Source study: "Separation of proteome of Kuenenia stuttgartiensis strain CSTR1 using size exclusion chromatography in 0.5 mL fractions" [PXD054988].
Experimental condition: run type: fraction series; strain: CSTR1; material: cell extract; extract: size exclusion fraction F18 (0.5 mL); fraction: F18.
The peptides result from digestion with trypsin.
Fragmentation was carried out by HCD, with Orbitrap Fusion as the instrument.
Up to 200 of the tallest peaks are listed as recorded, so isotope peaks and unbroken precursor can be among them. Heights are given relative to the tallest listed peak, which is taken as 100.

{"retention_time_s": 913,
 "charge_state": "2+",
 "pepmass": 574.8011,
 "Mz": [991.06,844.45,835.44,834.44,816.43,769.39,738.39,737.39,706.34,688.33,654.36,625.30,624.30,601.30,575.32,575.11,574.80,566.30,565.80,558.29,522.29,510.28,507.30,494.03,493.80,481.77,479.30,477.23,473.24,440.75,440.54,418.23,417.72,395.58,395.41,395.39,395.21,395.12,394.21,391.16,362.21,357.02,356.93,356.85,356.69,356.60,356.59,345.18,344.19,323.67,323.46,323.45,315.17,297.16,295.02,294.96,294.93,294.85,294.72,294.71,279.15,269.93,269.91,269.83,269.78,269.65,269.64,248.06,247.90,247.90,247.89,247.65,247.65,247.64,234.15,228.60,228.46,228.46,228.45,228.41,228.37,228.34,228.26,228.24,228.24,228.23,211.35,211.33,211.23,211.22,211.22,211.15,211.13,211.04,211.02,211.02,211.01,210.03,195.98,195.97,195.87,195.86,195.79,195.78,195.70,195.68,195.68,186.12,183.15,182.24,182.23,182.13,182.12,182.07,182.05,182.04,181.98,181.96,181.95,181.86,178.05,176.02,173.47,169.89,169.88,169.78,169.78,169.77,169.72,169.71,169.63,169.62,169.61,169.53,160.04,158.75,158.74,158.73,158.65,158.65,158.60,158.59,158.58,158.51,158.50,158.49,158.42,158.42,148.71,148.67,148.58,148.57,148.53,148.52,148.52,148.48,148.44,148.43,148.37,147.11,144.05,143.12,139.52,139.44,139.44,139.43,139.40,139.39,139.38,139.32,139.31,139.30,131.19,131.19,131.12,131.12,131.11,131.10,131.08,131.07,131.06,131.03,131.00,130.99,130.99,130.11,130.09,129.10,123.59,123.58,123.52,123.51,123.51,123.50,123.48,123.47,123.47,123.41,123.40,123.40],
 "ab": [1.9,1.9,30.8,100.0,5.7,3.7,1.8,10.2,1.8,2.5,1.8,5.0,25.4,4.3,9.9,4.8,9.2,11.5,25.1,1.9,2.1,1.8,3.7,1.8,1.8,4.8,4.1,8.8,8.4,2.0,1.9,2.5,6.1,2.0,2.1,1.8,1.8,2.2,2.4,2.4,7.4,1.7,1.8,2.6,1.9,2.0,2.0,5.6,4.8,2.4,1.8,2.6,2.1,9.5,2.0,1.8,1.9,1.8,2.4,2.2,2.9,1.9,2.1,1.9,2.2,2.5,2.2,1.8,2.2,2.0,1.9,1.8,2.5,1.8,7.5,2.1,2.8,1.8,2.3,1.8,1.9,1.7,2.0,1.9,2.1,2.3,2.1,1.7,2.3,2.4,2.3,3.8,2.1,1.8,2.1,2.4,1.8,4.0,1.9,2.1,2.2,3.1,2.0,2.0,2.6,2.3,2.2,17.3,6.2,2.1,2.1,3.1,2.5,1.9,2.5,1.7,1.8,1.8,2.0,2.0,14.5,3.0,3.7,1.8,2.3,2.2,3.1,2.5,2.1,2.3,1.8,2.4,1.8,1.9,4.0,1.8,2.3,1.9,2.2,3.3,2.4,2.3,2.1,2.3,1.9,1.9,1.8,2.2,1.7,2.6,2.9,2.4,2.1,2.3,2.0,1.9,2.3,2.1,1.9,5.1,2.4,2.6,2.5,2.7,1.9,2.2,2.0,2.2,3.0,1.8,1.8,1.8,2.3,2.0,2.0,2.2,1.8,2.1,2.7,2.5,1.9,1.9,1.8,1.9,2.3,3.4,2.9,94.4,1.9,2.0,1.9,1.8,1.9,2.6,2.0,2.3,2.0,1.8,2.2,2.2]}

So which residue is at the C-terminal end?
K = lysine.

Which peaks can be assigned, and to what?
129.10 is y1-H2O, 130.09 is y1-NH3, 130.11 is y1-H2O M+1, 147.11 is y1, 183.15 is internal PI-CO, 186.12 is internal GK, 211.15 is internal PI, 234.15 is y2, 297.16 is b3-H2O, 315.17 is b3, 344.19 is y3-H2O, 345.18 is y3-NH3, 362.21 is y3, 391.16 is internal FDQ, 394.21 is b4-H2O, 417.72 is y7++, 418.23 is y7++ M+1, 473.24 is internal PIFD, 477.23 is y4, 481.77 is y8++, 507.30 is b5-H2O, 510.28 is y9++, 565.80 is precursor-H2O++, 566.30 is precursor-H2O++ M+1, 574.80 is precursor++, 601.30 is internal PIFDQ, 624.30 is y5, 625.30 is y5 M+1, 654.36 is b6-H2O, 688.33 is internal PIFDQS, 737.39 is y6, 738.39 is y6 M+1, 769.39 is b7-H2O, 816.43 is y7-H2O, 834.44 is y7, 835.44 is y7 M+1

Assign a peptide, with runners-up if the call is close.
EGKPIFDQSK
Est. probability: 0.99

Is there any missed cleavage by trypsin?
No missed sites.